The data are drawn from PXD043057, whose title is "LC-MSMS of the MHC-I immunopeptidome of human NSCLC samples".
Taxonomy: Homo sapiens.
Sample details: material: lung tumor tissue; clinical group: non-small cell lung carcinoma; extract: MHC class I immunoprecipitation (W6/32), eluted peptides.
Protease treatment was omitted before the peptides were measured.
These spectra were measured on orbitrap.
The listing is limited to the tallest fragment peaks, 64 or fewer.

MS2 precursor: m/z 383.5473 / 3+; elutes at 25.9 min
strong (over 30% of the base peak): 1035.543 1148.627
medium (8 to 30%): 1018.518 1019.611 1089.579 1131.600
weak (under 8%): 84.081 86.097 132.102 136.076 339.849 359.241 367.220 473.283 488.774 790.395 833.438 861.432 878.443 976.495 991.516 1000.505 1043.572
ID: RAREYNARL
Confidence: good
Other candidates: -
Theoretical neutral mass: 1147.6210 Da
Explained intensity: 39%
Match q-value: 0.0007
From protein: Nuclear factor NF-kappa-B p100 subunit (NFKB2, Q00653)
Position in protein: 442-450
Order not fixed by the main ion series: R1-Y5
Assignments:
132.10 y1
359.24 y3
473.28 y4
790.40 b6
861.43 b7
367.22 b3-NH3
1000.51 b8-NH3
833.44 a7
1148.63 precursor
86.10 imm. L/I
136.08 imm. Y